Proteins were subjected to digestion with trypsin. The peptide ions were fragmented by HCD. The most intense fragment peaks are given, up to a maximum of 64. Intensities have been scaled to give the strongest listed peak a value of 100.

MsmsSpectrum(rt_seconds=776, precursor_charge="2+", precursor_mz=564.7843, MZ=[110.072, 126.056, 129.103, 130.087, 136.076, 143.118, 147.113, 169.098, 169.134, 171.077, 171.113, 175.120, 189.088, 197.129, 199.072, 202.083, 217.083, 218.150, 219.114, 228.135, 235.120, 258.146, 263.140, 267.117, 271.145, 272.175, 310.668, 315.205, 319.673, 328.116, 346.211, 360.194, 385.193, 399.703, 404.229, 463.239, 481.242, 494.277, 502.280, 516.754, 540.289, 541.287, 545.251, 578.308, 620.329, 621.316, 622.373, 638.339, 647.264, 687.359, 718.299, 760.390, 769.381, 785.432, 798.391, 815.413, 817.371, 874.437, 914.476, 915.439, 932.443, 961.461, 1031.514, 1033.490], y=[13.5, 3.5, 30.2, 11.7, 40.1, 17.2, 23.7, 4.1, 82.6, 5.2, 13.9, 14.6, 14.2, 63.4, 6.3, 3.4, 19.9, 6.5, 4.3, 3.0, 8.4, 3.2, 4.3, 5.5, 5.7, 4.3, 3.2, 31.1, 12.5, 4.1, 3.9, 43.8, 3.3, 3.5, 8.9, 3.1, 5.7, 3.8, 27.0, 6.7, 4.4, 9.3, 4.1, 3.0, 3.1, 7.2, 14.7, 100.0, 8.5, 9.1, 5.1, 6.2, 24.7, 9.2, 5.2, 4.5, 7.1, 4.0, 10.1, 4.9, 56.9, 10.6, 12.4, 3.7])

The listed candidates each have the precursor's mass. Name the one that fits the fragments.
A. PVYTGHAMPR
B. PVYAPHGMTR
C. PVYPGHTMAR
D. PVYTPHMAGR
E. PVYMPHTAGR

E, peptide PVYMPHTAGR.

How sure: very high, 99%
Fragment ions: H immonium 110.072, Y immonium 136.076, a2 169.134, y1 175.120, b2 197.129, int. PH 235.120, int. VY 263.140, y5(2+) 271.145, y6-H2O(2+) 310.668, y6(2+) 319.673, b3 360.194, y7(2+) 385.193, y4 404.229, y5 541.287, y6-H2O 620.329, y6-NH3 621.316, y6 638.339, y7 769.381, y8 932.443, y9 1031.514